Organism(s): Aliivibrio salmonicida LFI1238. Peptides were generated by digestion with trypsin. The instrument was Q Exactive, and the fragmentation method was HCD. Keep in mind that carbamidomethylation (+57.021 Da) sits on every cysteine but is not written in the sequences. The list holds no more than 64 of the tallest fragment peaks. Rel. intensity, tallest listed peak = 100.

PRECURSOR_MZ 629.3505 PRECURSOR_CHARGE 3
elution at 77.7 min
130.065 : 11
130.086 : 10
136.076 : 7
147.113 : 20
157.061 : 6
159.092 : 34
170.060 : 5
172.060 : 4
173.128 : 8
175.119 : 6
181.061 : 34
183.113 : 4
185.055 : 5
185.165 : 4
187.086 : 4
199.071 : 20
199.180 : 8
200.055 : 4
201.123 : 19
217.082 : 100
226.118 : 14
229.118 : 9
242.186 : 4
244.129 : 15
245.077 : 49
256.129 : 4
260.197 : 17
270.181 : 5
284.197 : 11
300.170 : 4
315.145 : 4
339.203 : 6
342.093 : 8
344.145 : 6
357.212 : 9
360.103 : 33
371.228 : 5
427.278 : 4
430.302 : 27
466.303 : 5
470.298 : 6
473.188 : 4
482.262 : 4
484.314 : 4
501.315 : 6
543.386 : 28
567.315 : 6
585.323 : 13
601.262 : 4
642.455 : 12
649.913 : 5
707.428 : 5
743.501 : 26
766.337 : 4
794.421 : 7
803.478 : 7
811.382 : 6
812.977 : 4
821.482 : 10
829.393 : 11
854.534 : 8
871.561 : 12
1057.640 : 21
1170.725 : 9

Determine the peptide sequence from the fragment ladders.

With m/z 629.3505 and charge 3+, the precursor has a neutral mass of 1885.030 Da.

y series, C-terminal end first, starting from the mass of water plus a proton (19.018):
y1 147.113: +128.095 = K
y2 260.197: +113.084 = L/I
y4 430.302: +170.105 = a mass that would fit A + V, or G + L/I
y5 543.386: +113.084 = L/I
y6 642.455: +99.069 = V
y7 743.501: +101.046 = T
y8 871.561: +128.060 = Q
y9 1057.640: +186.079 = W
y10 1170.725: +113.085 = L/I
Last y ion to MH+: 715.31 = residues not identified by this step

b-ion series, N-terminus onward, starting at 1.007 (a proton):
b2 245.077: +244.070 = a mass that would fit D + E, or M(+15.99) + P
b3 360.103: +115.026 = D
b4 473.188: +113.085 = L/I
b 829.393: +356.205 = residues not identified by this step

The complement of y 1170.725 lies 243.13 from b 473.188: a mass that would fit D + K, or R + S

What the steps support is {244.070}DL{243.13}LWQTVL{170.105}LK; they leave the rest open. Leu and Ile weigh the same, so both are written L.

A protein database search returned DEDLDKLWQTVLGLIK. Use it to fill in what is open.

244.070 Da is DE, whose residues add up to 244.070.
243.13 Da is DK, whose residues add up to 243.122.
170.105 Da is GL, whose residues add up to 170.106.
The peptide's calculated mass is 1885.020 Da.

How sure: near certain
Explained peaks: 147.113 y1, 260.197 y2, 430.302 y4, 543.386 y5, 642.455 y6, 743.501 y7, 871.561 y8, 1057.640 y9, 1170.725 y10, 649.913 y11^2, 707.428 y12^2, 821.482 y14^2, 245.077 b2, 360.103 b3, 473.188 b4, 829.393 b7, 130.086 y1-17, 242.186 y2-18, 854.534 y8-17, 427.278 y8-18^2, 342.093 b3-18, 811.382 b7-18, 217.082 a2, 173.128 int TV-28, 183.113 int TV-18, 201.123 int TV, 229.118 int DL, 244.129 int DK, 270.181 int VLG, 284.197 int LGL, 300.170 int LW, 315.145 int WQ, 344.145 int DLD, 357.212 int LDK, 371.228 int TVLG, 470.298 int LDKL, 159.092 imm W